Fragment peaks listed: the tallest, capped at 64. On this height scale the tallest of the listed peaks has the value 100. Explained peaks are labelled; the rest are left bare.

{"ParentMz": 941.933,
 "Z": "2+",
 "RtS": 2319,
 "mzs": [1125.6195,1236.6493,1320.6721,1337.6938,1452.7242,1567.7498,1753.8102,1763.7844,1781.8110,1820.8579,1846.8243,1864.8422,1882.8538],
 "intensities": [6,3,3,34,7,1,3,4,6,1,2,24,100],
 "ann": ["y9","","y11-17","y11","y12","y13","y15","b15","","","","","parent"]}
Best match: EGEDDPDRSMKLSFRT
Match confidence: fairly confident, 90%
Modifications: none
Monoisotopic mass: 1881.8527 Da
Share of listed intensity explained: 81%
Bonds covered: 6 of 15
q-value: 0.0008
Organism: Mus musculus
Precursor neutral mass: 1881.851 Da
Stretches of unproven order: G2-E3, P6-D7, R8-R15

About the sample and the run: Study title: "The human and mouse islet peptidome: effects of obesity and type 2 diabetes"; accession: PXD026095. Species listed for the study: Homo sapiens and Mus musculus. Was there a digestion step? No, the peptides were measured without protease treatment. Instrument of acquisition: Q Exactive.